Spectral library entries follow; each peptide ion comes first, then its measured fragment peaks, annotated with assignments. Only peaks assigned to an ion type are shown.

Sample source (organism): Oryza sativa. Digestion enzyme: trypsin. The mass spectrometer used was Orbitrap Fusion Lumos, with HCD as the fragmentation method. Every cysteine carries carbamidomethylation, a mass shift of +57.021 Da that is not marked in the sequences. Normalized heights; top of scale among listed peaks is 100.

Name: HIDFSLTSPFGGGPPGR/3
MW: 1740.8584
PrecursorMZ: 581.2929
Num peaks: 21
110.071 14 Imm-H
120.081 10 Imm-F
175.119 11 y1
217.133 26 internal PF-28
223.155 10 a2
245.129 9 internal PF
251.150 15 b2
329.193 10 y3
366.174 9 b3
421.219 25 y9^2
426.242 15 y4
483.264 11 y5
513.243 15 b4
540.289 31 y6
597.311 100 y7
600.279 30 b5
695.356 17 b6-18
713.366 11 b6
744.380 55 y8
796.401 10 b7-18
841.432 46 y9
Probability correct: 99%

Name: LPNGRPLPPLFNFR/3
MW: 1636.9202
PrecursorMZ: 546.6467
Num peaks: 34
175.118 5 y1
183.148 13 a2
211.143 8 b2
212.102 4 internal PN
305.160 5 y2-17
309.672 4 b6-17^2
318.185 28 b6^2
374.727 6 b7^2
375.202 8 internal LFN
397.222 10 y6^2
423.254 5 b8^2
425.226 9 internal PNGR
436.231 7 y3
445.748 28 y7^2
471.781 6 b9^2
508.953 12 y13^3
538.310 10 b5
583.299 38 y4
607.368 13 a6
618.339 6 b6-17
635.363 42 b6
657.379 15 y11^2
696.384 22 y5
705.887 6 y12-17^2
714.400 70 y12^2
720.449 11 a7
732.418 4 b13^2
748.447 21 b7
754.414 8 y13-17^2
762.927 100 y13^2
793.437 89 y6
890.488 24 y7
942.551 4 b9
1100.625 18 y9
Probability correct: 99%